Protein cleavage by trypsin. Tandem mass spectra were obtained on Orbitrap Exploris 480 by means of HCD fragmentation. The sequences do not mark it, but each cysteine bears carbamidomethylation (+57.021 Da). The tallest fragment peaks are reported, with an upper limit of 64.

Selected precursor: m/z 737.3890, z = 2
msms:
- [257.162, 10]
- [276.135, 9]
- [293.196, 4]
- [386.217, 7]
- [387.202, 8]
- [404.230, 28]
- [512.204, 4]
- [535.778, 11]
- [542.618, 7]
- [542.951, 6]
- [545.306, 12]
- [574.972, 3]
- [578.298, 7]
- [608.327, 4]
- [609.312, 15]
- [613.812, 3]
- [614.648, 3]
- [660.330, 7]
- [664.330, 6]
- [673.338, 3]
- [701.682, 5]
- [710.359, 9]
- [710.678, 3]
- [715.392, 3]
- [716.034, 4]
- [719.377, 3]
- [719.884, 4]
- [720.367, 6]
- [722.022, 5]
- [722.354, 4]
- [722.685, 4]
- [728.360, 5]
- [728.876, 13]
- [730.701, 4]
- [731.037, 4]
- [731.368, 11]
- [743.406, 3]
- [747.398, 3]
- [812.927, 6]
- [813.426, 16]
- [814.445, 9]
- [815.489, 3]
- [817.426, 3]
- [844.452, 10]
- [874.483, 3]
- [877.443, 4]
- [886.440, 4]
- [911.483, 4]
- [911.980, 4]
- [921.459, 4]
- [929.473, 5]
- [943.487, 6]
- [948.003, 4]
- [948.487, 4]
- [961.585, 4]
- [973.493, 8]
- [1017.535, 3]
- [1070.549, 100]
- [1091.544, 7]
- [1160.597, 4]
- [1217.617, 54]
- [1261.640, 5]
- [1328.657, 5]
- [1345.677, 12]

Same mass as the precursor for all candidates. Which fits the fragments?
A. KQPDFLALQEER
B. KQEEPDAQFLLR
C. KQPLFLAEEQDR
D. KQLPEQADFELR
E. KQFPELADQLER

Candidate E.

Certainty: confident
What each peak is: {"b2": 257.162, "QF internal": 276.135, "b3-H2O": 386.217, "b3-NH3": 387.202, "b3": 404.230, "y9^2": 535.778, "y4": 545.306, "y10^2": 609.312, "y5": 660.330, "y11-H2O^2": 664.330, "y11^2": 673.338, "prec-NH3^2": 728.876, "y6": 731.368, "b6": 743.406, "b7": 814.445, "y7": 844.452, "b8": 929.473, "y8": 973.493, "y9": 1070.549, "y10": 1217.617, "y11-NH3": 1328.657, "y11": 1345.677}